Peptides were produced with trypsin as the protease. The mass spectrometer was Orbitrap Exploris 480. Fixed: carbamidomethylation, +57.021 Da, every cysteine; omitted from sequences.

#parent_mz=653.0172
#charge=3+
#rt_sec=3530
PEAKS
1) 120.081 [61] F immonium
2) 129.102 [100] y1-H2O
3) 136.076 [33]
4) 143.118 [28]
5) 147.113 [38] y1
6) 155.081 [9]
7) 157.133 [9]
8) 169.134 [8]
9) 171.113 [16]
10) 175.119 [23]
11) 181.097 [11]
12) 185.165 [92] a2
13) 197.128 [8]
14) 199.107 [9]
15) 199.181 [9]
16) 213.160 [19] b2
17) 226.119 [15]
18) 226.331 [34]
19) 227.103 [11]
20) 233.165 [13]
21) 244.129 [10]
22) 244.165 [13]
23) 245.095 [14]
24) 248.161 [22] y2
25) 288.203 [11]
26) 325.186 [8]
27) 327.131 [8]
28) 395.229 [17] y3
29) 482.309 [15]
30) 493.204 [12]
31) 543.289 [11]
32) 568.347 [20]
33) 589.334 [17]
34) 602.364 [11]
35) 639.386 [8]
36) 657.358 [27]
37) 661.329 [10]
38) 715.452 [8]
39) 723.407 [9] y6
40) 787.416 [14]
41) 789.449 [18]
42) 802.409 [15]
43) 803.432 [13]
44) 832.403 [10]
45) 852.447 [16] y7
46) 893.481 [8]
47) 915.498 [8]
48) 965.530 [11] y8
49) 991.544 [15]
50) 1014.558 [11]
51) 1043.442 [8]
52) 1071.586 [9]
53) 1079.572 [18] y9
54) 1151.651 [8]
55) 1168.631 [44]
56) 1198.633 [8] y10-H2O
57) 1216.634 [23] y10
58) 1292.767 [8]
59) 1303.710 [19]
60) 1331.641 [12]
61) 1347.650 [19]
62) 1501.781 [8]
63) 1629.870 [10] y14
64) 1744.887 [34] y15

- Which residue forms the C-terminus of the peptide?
  Lysine, written K.

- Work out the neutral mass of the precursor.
  1956.030 Da = 3 × (m/z − 1.00728).

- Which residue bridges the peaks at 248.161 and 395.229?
  Between the peaks lies a gap of 147.068, matching phenylalanine (F), for which the residue mass is 147.068.

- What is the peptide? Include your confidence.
  VIDKDGIHNLENITFTK
Match probability: 99%
Next best: none

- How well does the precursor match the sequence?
  That is an error of -1.0 ppm, since the calculated m/z is 653.0178.

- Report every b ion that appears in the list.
  b2.